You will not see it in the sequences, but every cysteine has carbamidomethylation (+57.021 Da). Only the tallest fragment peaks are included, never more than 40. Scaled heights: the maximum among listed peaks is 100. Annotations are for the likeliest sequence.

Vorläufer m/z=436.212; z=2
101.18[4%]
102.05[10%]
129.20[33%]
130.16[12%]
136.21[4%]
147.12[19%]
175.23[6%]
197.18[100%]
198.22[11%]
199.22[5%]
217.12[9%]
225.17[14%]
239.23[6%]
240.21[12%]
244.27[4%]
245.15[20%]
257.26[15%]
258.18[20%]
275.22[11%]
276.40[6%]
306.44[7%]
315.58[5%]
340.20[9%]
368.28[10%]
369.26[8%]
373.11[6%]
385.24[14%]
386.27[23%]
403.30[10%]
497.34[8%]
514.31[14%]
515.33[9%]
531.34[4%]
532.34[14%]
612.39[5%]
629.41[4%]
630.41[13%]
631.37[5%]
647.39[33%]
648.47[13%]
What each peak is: a2 = 197.18; y1-H2O = 129.20; y5 = 647.39; y3-NH3 = 386.27; y2-NH3 = 258.18; y1 = 147.12; y2-H2O = 257.26; y4-H2O = 514.31; y3-H2O = 385.24; b2 = 225.17; y4 = 532.34; y5 isotope = 648.47; y2 = 275.22; y3 = 403.30; b3 = 340.20; y5-H2O = 629.41
Candidates:
1. [Gln->pyro-Glu]-QIDEQQK | 0.99
Modified residues: cyclisation to pyroglutamate on the N-terminus; Calculated mass: 870.4083 Da; Precursor neutral mass: 870.409 Da; Order taken from the database: Q1-I2

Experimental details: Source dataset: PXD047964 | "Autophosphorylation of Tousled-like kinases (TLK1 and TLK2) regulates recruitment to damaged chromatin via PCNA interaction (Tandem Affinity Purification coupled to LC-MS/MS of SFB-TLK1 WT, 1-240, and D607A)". Taxon: Homo sapiens. The sample: strain: HEK293T; material: cells; treatment: tandem affinity purification with SFB-TLK1 bait; extract: streptavidin and S-protein affinity purified complexes. The peptides come from proteins digested with trypsin. Instrument | Orbitrap Fusion Lumos. Fragment masses are of low resolution, good to about 0.5 m/z.